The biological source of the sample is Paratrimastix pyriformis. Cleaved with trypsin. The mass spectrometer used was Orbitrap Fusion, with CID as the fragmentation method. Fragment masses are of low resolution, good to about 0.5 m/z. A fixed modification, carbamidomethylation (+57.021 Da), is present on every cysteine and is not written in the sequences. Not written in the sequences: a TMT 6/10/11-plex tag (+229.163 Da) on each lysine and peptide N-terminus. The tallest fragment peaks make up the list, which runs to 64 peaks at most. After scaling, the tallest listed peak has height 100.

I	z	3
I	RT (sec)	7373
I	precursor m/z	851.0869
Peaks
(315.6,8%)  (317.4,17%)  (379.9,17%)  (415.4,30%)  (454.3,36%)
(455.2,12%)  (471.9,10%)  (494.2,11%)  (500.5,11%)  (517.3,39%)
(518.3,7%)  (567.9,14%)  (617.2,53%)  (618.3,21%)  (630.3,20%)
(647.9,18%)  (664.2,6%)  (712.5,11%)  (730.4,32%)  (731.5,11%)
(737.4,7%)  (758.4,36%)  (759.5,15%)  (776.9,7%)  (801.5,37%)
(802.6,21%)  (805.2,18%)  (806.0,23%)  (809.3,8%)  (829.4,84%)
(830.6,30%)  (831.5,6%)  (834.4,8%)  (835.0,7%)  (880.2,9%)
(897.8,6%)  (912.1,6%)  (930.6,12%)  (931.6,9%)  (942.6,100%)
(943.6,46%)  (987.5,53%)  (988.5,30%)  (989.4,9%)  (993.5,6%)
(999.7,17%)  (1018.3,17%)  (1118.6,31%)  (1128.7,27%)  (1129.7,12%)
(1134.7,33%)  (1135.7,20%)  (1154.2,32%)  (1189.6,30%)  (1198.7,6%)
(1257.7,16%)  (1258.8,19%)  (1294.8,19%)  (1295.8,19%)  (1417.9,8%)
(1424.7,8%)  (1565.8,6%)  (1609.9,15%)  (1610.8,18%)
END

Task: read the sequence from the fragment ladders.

Precursor (3+) at m/z 851.0869: neutral mass 2550.239 Da.

From the C-terminus, the y series, with water plus one proton (19.018) as its origin:
y 317.4: +298.4 = an unresolved gap
y 454.3: +136.9 = H
y 617.2: +162.9 = Y
y 730.4: +113.2 = L/I
y 801.5: +71.1 = A
y 930.6: +129.1 = E
y 987.5: +56.9 = G
y 1134.7: +147.2 = F
y 1609.9: +475.2 = an unresolved gap
Final y -> MH+: 941.3 = an unresolved gap

Reading the b ions from the N-terminus, with a proton (1.007) as the start:
b 517.3: +516.3 = a mass that would fit M + R, or T + W, after taking off the terminal +229.16
b 630.3: +113.0 = L/I
b 758.4: +128.1 = Q
b 829.4: +71.0 = A
b 942.6: +113.2 = L/I
b 999.7: +57.1 = G
b 1128.7: +129.0 = E
b 1257.7: +129.0 = E
b 1417.9: +160.2 = C(+57.02)

That gives [516.3]LQALGEECFGEALYH[298.4]; these steps do not settle the rest. Read L as L or I.

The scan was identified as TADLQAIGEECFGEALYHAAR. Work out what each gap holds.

516.3 = [+229.1629]-TAD (calculated 516.275)
298.4 = AAR (calculated 298.175)
Calculated mass 2550.238 Da; observed 2550.239 Da.

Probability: 0.99
Annotated peaks: 315.6 = b4^2, 317.4 = y3, 379.9 = b5^2, 415.4 = b6^2, 454.3 = y4, 455.2 = y4 iso1, 471.9 = b7^2, 494.2 = y9^2, 500.5 = b8^2, 517.3 = b3, 518.3 = b3 iso1, 567.9 = y10^2, 617.2 = y5, 618.3 = y5 iso1, 630.3 = b4, 647.9 = y11^2, 712.5 = y12^2, 730.4 = y6, 731.5 = y6 iso1, 758.4 = b5, 759.5 = b5 iso1, 776.9 = y13^2, 801.5 = y7, 802.6 = y7 iso1, 805.2 = y14^2, 829.4 = b6, 830.6 = b6 iso1, 897.8 = y16^2, 930.6 = y8, 931.6 = y8 iso1, 942.6 = b7, 943.6 = b7 iso1, 987.5 = y9, 988.5 = y9 iso1, 999.7 = b8, 1018.3 = y18^2, 1128.7 = b9, 1129.7 = b9 iso1, 1134.7 = y10, 1135.7 = y10 iso1, 1257.7 = b10, 1417.9 = b11, 1609.9 = y14, 1610.8 = y14 iso1